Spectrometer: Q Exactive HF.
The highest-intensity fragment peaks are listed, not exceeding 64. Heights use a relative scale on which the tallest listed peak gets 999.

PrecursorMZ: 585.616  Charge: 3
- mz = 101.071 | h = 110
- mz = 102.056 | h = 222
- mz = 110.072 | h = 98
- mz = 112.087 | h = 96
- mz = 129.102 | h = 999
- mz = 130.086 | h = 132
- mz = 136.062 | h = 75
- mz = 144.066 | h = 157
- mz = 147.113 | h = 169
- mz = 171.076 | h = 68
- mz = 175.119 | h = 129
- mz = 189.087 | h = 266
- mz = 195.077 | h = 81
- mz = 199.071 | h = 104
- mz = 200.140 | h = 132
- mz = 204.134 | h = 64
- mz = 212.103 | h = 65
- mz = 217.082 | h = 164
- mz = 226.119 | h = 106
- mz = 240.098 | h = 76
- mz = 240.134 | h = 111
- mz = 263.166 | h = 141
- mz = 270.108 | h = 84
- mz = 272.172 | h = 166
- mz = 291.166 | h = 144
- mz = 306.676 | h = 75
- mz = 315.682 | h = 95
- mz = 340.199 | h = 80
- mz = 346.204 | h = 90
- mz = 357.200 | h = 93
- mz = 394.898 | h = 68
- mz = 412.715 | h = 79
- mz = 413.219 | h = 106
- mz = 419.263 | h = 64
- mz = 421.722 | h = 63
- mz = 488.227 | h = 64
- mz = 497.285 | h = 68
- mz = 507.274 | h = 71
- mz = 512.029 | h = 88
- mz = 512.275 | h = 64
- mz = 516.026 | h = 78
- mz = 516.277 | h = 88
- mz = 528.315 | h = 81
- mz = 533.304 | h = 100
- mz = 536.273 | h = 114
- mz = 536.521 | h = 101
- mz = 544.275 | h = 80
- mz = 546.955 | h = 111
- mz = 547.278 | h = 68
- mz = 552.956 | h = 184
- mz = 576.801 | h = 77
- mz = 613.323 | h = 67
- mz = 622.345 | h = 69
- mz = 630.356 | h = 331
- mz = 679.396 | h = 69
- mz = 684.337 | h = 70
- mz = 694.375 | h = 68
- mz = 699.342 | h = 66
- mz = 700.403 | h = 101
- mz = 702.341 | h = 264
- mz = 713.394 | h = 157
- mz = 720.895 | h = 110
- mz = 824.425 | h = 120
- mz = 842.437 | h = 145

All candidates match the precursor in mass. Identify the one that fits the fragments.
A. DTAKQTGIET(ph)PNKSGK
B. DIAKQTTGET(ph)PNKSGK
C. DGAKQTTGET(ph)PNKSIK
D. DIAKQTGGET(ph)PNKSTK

Best fit: A

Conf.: secure, 99%
Marked peaks:
| m/z | ion |
|---|---|
| 101.071 | Imm-Q |
| 102.056 | Imm-E |
| 129.102 | y1-H2O+ |
| 130.086 | y1-NH3+ |
| 147.113 | y1+ |
| 189.087 | a2+ |
| 199.071 | b2-H2O+ |
| 204.134 | y2+ |
| 217.082 | b2+ |
| 270.108 | b3-H2O+ |
| 291.166 | y3+ |
| 306.676 | y6-H2O++ |
| 315.682 | y6++ |
| 340.199 | int PNK |
| 357.200 | y7-H3PO4++ |
| 419.263 | y4+ |
| 421.722 | y8-H3PO4++ |
| 516.277 | y5-NH3+ |
| 533.304 | y5+ |
| 544.275 | b5+ |
| 547.278 | y15+++ |
| 552.956 | parent-H3PO4+++ |
| 630.356 | y6+ |
| 684.337 | b7-H2O+ |
| 702.341 | b7+ |
| 713.394 | y7-H3PO4+ |
| 720.895 | y14-H3PO4++ |
| 842.437 | y8-H3PO4+ |